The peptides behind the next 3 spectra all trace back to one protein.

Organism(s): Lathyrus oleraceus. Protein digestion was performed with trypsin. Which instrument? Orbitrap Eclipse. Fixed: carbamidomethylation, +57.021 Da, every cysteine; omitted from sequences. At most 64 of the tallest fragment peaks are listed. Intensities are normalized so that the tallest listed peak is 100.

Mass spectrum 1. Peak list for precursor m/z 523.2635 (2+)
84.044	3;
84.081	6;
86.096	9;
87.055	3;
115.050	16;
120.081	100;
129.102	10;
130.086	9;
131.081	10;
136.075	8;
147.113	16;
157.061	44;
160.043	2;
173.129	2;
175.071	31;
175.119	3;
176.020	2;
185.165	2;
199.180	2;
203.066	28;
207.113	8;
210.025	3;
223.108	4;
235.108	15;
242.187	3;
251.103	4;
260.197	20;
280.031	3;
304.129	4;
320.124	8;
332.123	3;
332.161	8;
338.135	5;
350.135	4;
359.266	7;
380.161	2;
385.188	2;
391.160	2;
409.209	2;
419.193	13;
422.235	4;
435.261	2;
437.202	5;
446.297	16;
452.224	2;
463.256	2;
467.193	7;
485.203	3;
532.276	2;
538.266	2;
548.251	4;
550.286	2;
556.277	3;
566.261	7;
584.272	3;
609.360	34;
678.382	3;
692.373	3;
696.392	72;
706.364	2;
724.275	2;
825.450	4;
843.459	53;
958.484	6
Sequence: SDFSYSVIK (almost certain, 99%)
Assignments: 84.081 -> K-17 immonium | 86.096 -> L/I immonium | 120.081 -> F immonium | 129.102 -> y1-18 | 130.086 -> y1-17 | 136.075 -> Y immonium | 147.113 -> y1 | 175.071 -> a2 | 203.066 -> b2 | 207.113 -> int(FS-28) | 223.108 -> int(SY-28) | 235.108 -> int(FS) | 242.187 -> y2-18 | 251.103 -> int(SY) | 260.197 -> y2 | 320.124 -> int(SYS-18) | 332.123 -> b3-18 | 338.135 -> int(SYS) | 350.135 -> b3 | 359.266 -> y3 | 422.235 -> y7^2+ | 437.202 -> int(SYSV) | 446.297 -> y4 | 463.256 -> int(YSVI) | 485.203 -> int(FSYS) | 609.360 -> y5 | 678.382 -> y6-18 | 696.392 -> y6 | 825.450 -> y7-18 | 843.459 -> y7 | 958.484 -> y8

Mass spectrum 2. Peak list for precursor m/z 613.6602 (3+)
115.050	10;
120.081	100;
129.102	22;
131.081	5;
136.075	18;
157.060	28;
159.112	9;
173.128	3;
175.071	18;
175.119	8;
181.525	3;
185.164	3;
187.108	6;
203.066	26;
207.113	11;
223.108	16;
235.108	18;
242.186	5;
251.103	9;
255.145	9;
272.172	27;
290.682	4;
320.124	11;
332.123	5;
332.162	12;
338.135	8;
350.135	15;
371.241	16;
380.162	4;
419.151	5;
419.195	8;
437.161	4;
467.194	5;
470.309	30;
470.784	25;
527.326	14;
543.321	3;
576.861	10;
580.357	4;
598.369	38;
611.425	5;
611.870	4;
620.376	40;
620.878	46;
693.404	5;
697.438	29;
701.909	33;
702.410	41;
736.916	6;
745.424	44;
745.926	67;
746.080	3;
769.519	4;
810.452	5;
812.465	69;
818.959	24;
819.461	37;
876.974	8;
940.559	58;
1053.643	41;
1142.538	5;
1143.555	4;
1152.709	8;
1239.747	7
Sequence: SDFSYSVIKDVQVVPR (almost certain, 99%)
Assignments: 120.081 -> F immonium | 136.075 -> Y immonium | 159.112 -> int(SV-28) | 175.071 -> a2 | 175.119 -> y1 | 187.108 -> int(SV) | 203.066 -> b2 | 207.113 -> int(FS-28) | 223.108 -> int(SY-28) | 235.108 -> int(FS) | 242.186 -> int(IK) | 251.103 -> int(SY) | 255.145 -> y2-17 | 272.172 -> y2 | 320.124 -> int(SYS-18) | 332.123 -> b3-18 | 338.135 -> int(SYS) | 350.135 -> b3 | 371.241 -> y3 | 470.309 -> y4 | 470.784 -> y8^2+ | 527.326 -> y9^2+ | 576.861 -> y10^2+ | 598.369 -> y5 | 620.376 -> y11^2+ | 620.878 -> y11^2+ isotope | 697.438 -> y6 | 701.909 -> y12^2+ | 702.410 -> y12^2+ isotope | 736.916 -> y13-17^2+ | 745.424 -> y13^2+ | 745.926 -> y13^2+ isotope | 810.452 -> y14-17^2+ | 812.465 -> y7 | 818.959 -> y14^2+ | 819.461 -> y14^2+ isotope | 940.559 -> y8 | 1053.643 -> y9 | 1142.538 -> b10 | 1152.709 -> y10 | 1239.747 -> y11

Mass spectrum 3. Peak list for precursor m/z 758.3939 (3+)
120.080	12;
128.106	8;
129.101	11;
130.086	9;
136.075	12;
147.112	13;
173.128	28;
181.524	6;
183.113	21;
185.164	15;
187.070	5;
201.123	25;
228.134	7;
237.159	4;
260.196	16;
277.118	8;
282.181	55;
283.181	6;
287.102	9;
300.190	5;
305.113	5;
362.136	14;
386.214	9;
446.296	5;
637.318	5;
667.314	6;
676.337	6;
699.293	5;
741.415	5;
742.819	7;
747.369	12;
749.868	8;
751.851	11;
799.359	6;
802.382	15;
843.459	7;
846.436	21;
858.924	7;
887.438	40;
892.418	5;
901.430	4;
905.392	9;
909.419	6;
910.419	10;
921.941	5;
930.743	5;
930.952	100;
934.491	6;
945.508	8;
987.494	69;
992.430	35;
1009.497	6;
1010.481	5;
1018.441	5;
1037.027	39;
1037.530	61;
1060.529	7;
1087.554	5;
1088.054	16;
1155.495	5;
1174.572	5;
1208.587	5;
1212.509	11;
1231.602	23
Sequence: VTVISGLTGEDRSDFSYSVIK (almost certain, 99%)
Assignments: 120.080 -> F immonium | 129.101 -> y1-18 | 130.086 -> y1-17 | 136.075 -> Y immonium | 147.112 -> y1 | 173.128 -> a2 | 183.113 -> b2-18 | 187.070 -> int(GE) | 201.123 -> b2 | 260.196 -> y2 | 282.181 -> b3-18 | 300.190 -> b3 | 446.296 -> y4 | 751.851 -> y13^2+ | 802.382 -> y14^2+ | 843.459 -> y7 | 858.924 -> y15^2+ | 887.438 -> y16^2+ | 921.941 -> y17-18^2+ | 930.952 -> y17^2+ | 987.494 -> y18^2+ | 1037.027 -> y19^2+ | 1037.530 -> y19^2+ isotope | 1087.554 -> y20^2+

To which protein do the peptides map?
YdbS-like PH domain-containing protein (KIW84_023603, A0A9D4YDE2, Pisum sativum).

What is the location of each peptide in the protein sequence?
VTVISGLTGEDRSDFSYSVIK (124-144), SDFSYSVIK (136-144), SDFSYSVIKDVQVVPR (136-151).

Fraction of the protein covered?
Of the 205 residues in the protein, the peptides cover 28, or 14%.